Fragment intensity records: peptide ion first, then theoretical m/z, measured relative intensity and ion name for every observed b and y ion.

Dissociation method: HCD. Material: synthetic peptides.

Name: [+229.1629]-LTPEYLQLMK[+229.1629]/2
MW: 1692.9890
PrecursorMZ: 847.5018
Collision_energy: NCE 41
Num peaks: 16
343.254 100 b1
376.276 57 y1
444.302 63 b2
507.316 43 y2
620.400 36 y3
670.397 37 b4
748.459 20 y4
833.461 32 b5
861.543 13 y5
946.545 17 b6
1024.606 10 y6
1074.603 16 b7
1153.649 2 y7
1187.687 4 b8
1250.702 15 y8
1351.749 4 y9

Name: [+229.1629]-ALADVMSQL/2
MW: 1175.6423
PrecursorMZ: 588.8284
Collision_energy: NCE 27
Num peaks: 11
132.102 3 y1
260.160 17 y2
347.193 13 y3
414.291 3 b2
478.233 3 y4
485.328 3 b3
600.355 36 b4
699.424 100 b5
830.464 70 b6
917.496 22 b7
1045.555 4 b8

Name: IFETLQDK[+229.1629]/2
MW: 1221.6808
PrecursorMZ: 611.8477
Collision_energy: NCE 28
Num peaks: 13
261.160 43 b2
366.726 7 y4 2+
376.276 28 y1
390.202 17 b3
417.250 7 y5 2+
481.771 11 y6 2+
491.250 11 b4
555.306 11 y7 2+
604.334 11 b5
619.361 100 y3
732.445 26 y4
833.493 24 y5
962.536 15 y6

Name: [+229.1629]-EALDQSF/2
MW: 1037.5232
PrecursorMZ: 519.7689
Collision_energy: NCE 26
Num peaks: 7
166.086 51 y1
253.118 52 y2
430.250 23 b2
543.334 62 b3
658.361 74 b4
786.419 100 b5
873.452 46 b6

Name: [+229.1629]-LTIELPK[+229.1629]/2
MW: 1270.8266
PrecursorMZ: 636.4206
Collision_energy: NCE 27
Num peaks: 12
343.254 41 b1
376.276 10 y1
444.302 27 b2
473.328 100 y2
557.386 18 b3
586.413 29 y3
686.429 58 b4
715.455 25 y4
799.513 52 b5
828.539 18 y5
896.565 1 b6
929.587 40 y6

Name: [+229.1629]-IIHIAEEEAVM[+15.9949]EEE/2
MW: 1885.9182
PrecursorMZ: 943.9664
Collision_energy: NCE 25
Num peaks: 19
148.060 8 y1
277.103 8 y2
518.305 7 b7 2+
553.181 46 y4
582.827 28 b8 2+
593.397 8 b3
618.345 78 b9 2+
652.249 13 y5
667.880 49 b10 2+
706.481 14 b4
741.397 59 b11 2+
777.518 9 b5
805.919 97 b12 2+
870.440 100 b13 2+
906.561 9 b6
1035.604 12 b7
1164.646 14 b8
1235.683 26 b9
1334.752 25 b10

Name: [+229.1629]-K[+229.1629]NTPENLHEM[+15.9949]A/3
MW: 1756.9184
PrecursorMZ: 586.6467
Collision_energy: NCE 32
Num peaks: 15
237.090 13 y2
294.218 3 b1 2+
351.239 4 b2 2+
366.133 8 y3
401.763 12 b3 2+
503.192 9 y4
514.811 12 b5 2+
571.832 64 b6 2+
616.276 1 y5
628.374 100 b7 2+
696.904 26 b8 2+
761.425 14 b9 2+
956.414 2 y8
1142.657 1 b6
1255.741 4 b7